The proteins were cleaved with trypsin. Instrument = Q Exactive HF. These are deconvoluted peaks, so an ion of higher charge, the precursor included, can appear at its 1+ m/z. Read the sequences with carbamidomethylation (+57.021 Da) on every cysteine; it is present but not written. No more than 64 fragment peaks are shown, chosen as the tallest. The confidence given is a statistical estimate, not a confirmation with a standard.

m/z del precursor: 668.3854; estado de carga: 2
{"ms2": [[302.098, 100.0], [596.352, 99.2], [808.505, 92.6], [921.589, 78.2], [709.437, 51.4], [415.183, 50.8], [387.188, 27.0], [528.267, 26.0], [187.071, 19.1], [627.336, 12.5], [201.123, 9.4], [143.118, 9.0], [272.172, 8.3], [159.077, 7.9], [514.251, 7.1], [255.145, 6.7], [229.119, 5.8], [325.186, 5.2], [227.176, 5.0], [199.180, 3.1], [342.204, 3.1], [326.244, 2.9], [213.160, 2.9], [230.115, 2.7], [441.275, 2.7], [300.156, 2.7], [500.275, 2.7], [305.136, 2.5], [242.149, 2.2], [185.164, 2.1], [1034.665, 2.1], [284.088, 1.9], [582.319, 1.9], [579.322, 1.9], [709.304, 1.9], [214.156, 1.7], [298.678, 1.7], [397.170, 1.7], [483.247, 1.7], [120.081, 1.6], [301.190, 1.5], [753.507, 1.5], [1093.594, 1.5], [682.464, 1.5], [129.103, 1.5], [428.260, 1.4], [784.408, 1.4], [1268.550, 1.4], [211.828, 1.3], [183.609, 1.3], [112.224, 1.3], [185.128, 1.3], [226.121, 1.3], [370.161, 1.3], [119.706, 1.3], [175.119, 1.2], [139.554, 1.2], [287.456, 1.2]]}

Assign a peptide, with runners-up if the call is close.
* DADIIVIPAGVPR (confidence 99%)

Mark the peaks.
159.077 -> a2; 175.119 -> y1; 185.164 -> int(IV-CO); 187.071 -> b2; 199.180 -> int(II-CO); 201.123 -> int(DI-CO); 213.160 -> int(IV); 227.176 -> int(II); 229.119 -> int(DI); 255.145 -> y2-NH3; 272.172 -> y2; 284.088 -> b3-H2O; 298.678 -> y6^2; 300.156 -> int(ADI); 302.098 -> b3; 325.186 -> int(PAGV); 326.244 -> int(IIV); 342.204 -> int(DII); 387.188 -> a4; 397.170 -> b4-H2O; 415.183 -> b4; 428.260 -> y4; 500.275 -> a5; 528.267 -> b5; 579.322 -> y6-NH3; 596.352 -> y6; 627.336 -> b6; 709.437 -> y7; 808.505 -> y8; 921.589 -> y9; 1034.665 -> y10

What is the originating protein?
Malate dehydrogenase (VDGE_06317, A0A444RRG8), residues 128 to 140 (other genes whose proteins hold it: 1).

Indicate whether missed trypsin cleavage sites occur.
Zero.

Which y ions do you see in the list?
y1, y2, y4, y6, y7, y8, y9 and y10.

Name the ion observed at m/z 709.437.
The peak at m/z 709.437 is assigned to y7, which represents the last 7 residues (IPAGVPR), charge 1+.